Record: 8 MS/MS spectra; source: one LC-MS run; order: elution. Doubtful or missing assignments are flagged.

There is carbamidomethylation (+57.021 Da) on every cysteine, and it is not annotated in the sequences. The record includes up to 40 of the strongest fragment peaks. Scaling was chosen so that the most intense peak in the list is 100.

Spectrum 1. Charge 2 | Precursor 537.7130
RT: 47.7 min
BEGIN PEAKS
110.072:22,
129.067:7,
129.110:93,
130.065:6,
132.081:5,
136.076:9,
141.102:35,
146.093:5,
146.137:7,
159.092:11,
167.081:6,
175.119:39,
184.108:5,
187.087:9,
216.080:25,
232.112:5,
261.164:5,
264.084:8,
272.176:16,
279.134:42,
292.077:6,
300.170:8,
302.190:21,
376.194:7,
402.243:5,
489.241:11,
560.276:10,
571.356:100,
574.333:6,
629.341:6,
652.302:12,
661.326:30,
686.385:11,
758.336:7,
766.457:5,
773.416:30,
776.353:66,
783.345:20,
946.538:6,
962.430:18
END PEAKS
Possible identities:
- CMMAQYN(deam)R [50%]
- anything else [50%]
Annotated peaks:
175.119 y1
783.345 y6
652.302 y5
136.076 imm(Y)
264.084 a2
292.077 b2

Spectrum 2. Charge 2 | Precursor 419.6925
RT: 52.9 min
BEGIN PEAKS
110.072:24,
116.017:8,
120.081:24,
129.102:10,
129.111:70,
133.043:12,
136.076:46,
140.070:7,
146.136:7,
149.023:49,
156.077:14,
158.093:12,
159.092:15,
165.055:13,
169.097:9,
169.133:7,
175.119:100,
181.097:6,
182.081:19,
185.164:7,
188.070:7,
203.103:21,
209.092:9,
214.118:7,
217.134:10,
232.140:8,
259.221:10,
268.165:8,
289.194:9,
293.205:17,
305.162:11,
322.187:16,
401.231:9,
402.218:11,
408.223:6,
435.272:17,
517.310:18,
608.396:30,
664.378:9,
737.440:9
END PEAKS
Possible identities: unassigned

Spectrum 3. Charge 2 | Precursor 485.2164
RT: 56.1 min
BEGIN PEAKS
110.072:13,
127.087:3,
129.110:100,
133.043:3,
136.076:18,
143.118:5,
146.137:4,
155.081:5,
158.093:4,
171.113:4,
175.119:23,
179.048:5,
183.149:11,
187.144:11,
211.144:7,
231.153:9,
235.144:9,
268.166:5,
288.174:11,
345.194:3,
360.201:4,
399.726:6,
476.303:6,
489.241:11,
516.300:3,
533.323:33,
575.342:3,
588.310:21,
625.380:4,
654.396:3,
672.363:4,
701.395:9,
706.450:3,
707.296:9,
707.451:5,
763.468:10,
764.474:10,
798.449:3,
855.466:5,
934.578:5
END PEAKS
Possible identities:
- YVCAWDR [40%]
- anything else [60%]
Annotated peaks:
175.119 y1
136.076 imm(Y)
235.144 a2
707.296 y5
158.093 y1-NH3
133.043 imm(C(cam))

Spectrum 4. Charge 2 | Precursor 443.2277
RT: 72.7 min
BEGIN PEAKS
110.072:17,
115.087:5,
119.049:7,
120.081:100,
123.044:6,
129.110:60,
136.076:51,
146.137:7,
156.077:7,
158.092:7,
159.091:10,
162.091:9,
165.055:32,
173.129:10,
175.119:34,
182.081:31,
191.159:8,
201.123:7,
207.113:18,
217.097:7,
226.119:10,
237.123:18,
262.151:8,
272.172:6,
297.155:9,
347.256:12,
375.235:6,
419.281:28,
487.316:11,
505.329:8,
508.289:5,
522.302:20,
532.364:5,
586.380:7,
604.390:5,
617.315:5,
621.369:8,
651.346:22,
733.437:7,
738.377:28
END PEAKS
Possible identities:
- FSEFLSR [99%]
Precursor error: +1.8 ppm | Protein match: Synaptic vesicle glycoprotein 2B (SV2B, Q7L1I2) | Termini: one end was not made by the enzyme
Annotated peaks:
120.081 imm(F)
175.119 y1
738.377 y6
651.346 y5
522.302 y4
207.113 a2
262.151 y2
158.092 y1-NH3
217.097 b2-H2O
375.235 y3

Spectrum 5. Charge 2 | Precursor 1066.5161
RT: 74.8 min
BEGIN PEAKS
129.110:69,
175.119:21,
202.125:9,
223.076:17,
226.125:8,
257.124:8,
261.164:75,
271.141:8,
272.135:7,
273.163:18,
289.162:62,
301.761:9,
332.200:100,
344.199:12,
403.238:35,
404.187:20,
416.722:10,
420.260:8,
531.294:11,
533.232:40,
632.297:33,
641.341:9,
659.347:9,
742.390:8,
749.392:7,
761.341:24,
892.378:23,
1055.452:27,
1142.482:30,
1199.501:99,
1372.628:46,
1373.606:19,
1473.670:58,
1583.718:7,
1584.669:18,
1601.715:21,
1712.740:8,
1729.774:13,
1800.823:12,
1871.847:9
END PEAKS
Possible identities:
- FIAANDKLWFWLEVNS(ph)V [30%]
- anything else [70%]
Annotated peaks:
332.200 b3
261.164 b2
1372.628 y10
403.238 b4
632.297 b6
1055.452 y8-H2O
1729.774 y13
1800.823 y14
1871.847 y15
1712.740 y13-NH3
742.390 b7-H2O
257.124 int. AAN

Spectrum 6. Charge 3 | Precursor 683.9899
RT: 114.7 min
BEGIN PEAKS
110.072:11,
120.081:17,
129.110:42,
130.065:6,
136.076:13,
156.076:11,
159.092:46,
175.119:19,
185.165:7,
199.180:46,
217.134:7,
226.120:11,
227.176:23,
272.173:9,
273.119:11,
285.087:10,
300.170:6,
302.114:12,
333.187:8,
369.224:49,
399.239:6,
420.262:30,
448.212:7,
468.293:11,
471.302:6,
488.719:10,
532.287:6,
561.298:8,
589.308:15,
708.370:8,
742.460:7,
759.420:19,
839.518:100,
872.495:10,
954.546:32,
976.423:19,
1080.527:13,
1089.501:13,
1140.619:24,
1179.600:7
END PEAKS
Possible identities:
- SANVPQPFEENEFIDASR [90%]
Precursor error: +1.9 ppm | Protein match: Catenin alpha-2 (CTNNA2, P26232) | Termini: one end was not made by the enzyme
Annotated peaks:
175.119 y1
120.081 imm(F)
273.119 b3
708.370 y6
561.298 y5
333.187 y3
448.212 y4

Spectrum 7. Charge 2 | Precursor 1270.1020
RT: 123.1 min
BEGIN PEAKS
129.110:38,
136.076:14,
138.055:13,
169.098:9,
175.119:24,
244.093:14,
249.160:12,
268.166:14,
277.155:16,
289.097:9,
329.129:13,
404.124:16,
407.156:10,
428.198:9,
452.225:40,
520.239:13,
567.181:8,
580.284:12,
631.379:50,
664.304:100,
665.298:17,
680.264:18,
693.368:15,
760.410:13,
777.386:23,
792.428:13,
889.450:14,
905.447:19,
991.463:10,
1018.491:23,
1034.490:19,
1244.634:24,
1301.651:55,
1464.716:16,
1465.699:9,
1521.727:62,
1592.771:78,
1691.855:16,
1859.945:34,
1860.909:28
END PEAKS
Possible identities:
- IYDQCPAVAGYGPIEQLPDYNR [99%]
Precursor error: +1.8 ppm | Protein match: Cytochrome b-c1 complex subunit 1, mitochondrial (UQCRC1, P31930) | Termini: one end was not made by the enzyme
Annotated peaks:
664.304 y5
1592.771 y14
1521.727 y13
1301.651 y11
452.225 y3
1859.945 y17
175.119 y1
1244.634 y10
777.386 y6
1034.490 y8
905.447 y7
680.264 b5
1691.855 y15
277.155 b2
404.124 int. DQC
1464.716 y12
136.076 imm(Y)
268.166 int. PAV
244.093 int. DQ
520.239 b4
329.129 int. CPA
249.160 a2
407.156 int. YDQ
169.098 int. PA
428.198 int. CPAV
289.097 int. QC

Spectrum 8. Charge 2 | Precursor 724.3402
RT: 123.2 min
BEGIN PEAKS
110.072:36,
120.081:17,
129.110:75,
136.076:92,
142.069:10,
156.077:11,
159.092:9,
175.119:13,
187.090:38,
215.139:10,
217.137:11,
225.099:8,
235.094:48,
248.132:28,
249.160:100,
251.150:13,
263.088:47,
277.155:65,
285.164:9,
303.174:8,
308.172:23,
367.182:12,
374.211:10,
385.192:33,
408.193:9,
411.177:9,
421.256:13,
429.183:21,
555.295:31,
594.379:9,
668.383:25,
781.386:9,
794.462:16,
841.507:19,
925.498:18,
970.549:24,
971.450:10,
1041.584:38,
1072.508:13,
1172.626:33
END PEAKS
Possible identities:
- MMITSQDVLHSW [80%]
- anything else [20%]
Annotated peaks:
235.094 a2
263.088 b2
110.072 imm(H)
429.183 y3
1072.508 y9
971.450 y8
159.092 imm(W)
411.177 y3-H2O

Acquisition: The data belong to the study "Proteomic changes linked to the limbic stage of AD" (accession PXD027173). The sample under study is from Homo sapiens. Conditions of this sample: material: brain tissue, entorhinal cortex; clinical group: Alzheimer's disease (Braak stage III-IV); extract: NAS-d3 chemical acetylation, unenriched peptides (global proteome and acetylome). Protein cleavage by trypsin. The measurements used Q Exactive HF as the mass spectrometer and HCD for fragmentation.